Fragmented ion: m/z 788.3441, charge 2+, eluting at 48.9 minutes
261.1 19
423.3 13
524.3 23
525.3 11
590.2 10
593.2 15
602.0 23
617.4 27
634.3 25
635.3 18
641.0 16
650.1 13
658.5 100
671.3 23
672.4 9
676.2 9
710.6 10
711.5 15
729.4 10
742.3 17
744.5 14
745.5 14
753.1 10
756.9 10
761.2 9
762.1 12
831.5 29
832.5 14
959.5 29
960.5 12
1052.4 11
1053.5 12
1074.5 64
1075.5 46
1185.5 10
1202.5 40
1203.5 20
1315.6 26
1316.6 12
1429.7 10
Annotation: b2 261.1, y3 423.3, y4 524.3, y9^2+ 602.0, b5 617.4, y10^2+ 658.5, y5 671.3, y5 M+1 672.4, y6 831.5, y6 M+1 832.5, y7 959.5, y7 M+1 960.5, b8 1052.4, y8 1074.5, y8 M+1 1075.5, y9-17 1185.5, y9 1202.5, y9 M+1 1203.5, y10 1315.6, y10 M+1 1316.6, b11 1429.7
Plausible peptides:
  MEIQDQC(cam)FTFEK, 99%
Modified residues: carbamidomethylation on C7 | Molecular formula: C68H102N16O23S2 | Error: -0.6 ppm | Share of listed intensity explained: 69% | Backbone bonds with an ion: 9 of 11 | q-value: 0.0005 | Measured neutral mass: 1574.674 Da

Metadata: organism=Trypanosoma cruzi Dm28c. Recorded for this sample: strain: Dm28c; genotype: wild type. Protein cleavage by trypsin. Mass spectrometer: LTQ Orbitrap XL ETD. The fragment scans are low resolution (about ±0.5 m/z).